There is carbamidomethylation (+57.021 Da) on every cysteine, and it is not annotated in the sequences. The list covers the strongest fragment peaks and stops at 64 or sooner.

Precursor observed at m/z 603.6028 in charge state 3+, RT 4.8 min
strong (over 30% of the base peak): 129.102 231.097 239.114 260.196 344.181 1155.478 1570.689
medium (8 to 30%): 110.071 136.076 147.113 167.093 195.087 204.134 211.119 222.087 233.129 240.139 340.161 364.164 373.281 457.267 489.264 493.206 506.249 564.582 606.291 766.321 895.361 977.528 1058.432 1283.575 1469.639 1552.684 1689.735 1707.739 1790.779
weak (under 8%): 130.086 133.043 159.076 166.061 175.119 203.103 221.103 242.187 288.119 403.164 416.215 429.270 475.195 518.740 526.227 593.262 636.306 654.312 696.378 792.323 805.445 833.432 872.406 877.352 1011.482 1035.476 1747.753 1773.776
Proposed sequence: THTGEKPYECLECGK - 80% / THTGEKPYECIECGK - 20%
Peak labels (top candidate): {"110.07": "imm. H", "129.10": "y1-H2O", "130.09": "y1-NH3", "133.04": "imm. C(cam)", "136.08": "imm. Y", "147.11": "y1", "159.08": "internal TG", "204.13": "y2", "211.12": "a2", "221.10": "b2-H2O", "239.11": "b2", "288.12": "internal TGE", "340.16": "b3", "364.16": "y3", "403.16": "internal ECL", "416.22": "internal TGEK", "475.20": "y4-H2O", "493.21": "y4", "526.23": "b5", "606.29": "y5", "636.31": "b6-H2O", "766.32": "y6", "792.32": "internal PYECLE", "877.35": "y7-H2O", "895.36": "y7", "1058.43": "y8", "1155.48": "y9", "1283.58": "y10", "1469.64": "y12", "1552.68": "y13-H2O", "1570.69": "y13", "1689.74": "y14-H2O", "1707.74": "y14"}

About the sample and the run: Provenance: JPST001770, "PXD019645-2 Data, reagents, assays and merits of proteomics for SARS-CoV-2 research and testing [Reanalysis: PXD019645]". Protein digestion was performed with trypsin. The instrument in this experiment was Orbitrap Fusion Lumos.